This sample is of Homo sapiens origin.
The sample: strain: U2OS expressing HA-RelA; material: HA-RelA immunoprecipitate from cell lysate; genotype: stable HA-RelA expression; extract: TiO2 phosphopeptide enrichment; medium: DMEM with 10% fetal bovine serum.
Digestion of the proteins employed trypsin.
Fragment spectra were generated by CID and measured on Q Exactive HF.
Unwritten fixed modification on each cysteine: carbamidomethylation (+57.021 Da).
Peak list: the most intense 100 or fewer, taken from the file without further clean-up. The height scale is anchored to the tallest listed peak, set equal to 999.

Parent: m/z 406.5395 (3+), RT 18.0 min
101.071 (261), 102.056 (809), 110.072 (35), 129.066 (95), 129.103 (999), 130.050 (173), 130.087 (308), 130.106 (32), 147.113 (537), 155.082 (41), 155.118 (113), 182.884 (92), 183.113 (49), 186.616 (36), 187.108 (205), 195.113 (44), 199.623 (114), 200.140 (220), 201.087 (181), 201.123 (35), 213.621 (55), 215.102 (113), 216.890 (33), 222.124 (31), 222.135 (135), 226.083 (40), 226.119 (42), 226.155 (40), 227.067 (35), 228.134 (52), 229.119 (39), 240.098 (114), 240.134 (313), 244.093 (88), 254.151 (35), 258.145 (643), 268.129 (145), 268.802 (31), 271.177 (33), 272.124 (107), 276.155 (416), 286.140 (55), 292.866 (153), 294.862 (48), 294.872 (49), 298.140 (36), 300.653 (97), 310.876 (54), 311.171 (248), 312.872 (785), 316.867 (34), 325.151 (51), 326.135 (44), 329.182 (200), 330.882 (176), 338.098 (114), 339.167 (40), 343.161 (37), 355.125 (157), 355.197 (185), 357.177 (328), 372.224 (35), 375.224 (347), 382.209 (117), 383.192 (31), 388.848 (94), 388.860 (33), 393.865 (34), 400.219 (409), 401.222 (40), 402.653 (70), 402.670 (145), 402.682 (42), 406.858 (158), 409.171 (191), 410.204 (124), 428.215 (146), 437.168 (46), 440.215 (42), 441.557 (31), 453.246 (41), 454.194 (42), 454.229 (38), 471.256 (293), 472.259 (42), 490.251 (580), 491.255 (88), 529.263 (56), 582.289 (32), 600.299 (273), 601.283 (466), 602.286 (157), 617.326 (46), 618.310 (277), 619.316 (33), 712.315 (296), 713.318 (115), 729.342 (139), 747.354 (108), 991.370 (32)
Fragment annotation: 147.113 [y1 +K] | 276.155 [y2 +E] | 375.224 [y3 +V] | 490.251 [y4 +D] | 618.310 [y5 +Q] | 747.354 [y6 +E] | 200.140 [b2 +AK] | 329.182 [b3 +E] | 400.219 [b4 +A] | 471.256 [b5 +A] | 600.299 [b6 +E] | 300.653 [b6++] | 129.103 [y1-H2O] | 130.087 [y1-NH3] | 258.145 [y2-H2O] | 601.283 [y5-NH3] | 729.342 [y6-H2O] | 183.113 [b2-NH3] | 311.171 [b3-H2O] | 382.209 [b4-H2O] | 383.192 [b4-NH3] | 453.246 [b5-H2O] | 454.229 [b5-NH3] | 582.289 [b6-H2O] | 372.224 [a4] | 272.124 [internal-EAA] | 343.161 [internal-QDV] | 101.071 [immonium Q] | 102.056 [immonium E] | 130.106 [y1-H2O isotope] | 401.222 [b4 isotope] | 472.259 [b5 isotope] | 491.255 [y4 isotope] | 602.286 [y5-NH3 isotope] | 619.316 [y5 isotope]
ID: AKEAAEQDVEK - 0.99
Modifications: none
Molecular formula: C50H84N14O21
Mass error: +2.6 ppm
Backbone bonds with an ion: 9 of 10
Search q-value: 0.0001
Protein match: Large ribosomal subunit protein eL13 (RPL13, P26373)
Protein's organism: Homo sapiens